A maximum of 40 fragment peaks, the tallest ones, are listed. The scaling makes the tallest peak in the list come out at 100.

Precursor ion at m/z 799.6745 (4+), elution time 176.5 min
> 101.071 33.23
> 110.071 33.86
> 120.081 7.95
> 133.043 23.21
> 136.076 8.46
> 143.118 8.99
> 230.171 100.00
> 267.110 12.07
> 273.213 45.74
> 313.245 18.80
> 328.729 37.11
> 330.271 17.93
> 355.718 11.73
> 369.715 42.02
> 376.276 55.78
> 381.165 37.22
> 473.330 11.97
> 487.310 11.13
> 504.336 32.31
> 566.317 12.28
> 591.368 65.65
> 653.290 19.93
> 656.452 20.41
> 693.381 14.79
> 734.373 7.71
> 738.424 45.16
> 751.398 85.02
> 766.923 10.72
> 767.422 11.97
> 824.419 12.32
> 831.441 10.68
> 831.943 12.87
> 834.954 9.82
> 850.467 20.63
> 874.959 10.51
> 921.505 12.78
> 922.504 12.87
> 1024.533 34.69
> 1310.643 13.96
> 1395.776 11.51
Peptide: [+229.1629]-C[+47.9847]K[+229.1629]PVNTFVHESLADVQAVC[+57.0215]SQK[+229.1629], 90%
Chemical formula: C129[13C]12H230N33[15N]3O43S2 | Theoretical neutral mass: 3194.6673 Da | Error: +0.5 ppm | Share of listed intensity explained: 75% | Bond coverage: 13 of 21 | Protein: Ribonuclease pancreatic (RNASE1, P61823) | Measured neutral mass: 3194.669 Da | Order taken from the database: P3-V8, L12-D14, V15-Q16
Identified fragments: 230.171: tag ion; 751.398: y4; 591.368: y3; 376.276: y1; 738.424: b2; 369.715: b2++; 381.165: b1; 1024.533: b14++; 110.071: immonium H; 101.071: immonium Q; 504.336: y2; 133.043: immonium C(cam); 850.467: y5; 831.943: b10++ 13C; 922.504: y6 13C; 921.505: y6; 566.317: b6-H2O++; 267.110: int HE; 767.422: b9++ 13C; 1395.776: b8; 487.310: y2-NH3; 766.923: b9++; 831.441: b10++; 874.959: b11++; 120.081: immonium F; 734.373: y4-NH3

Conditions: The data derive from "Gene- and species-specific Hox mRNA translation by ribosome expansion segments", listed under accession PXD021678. Source organism: Mus musculus. Experimental condition: strain: C3H/10T1/2; material: cell lysate; extract: 4xS1m aptamer RNA pulldown, RNase A eluate. For digestion, trypsin was used. Setup: LTQ Orbitrap Elite, HCD.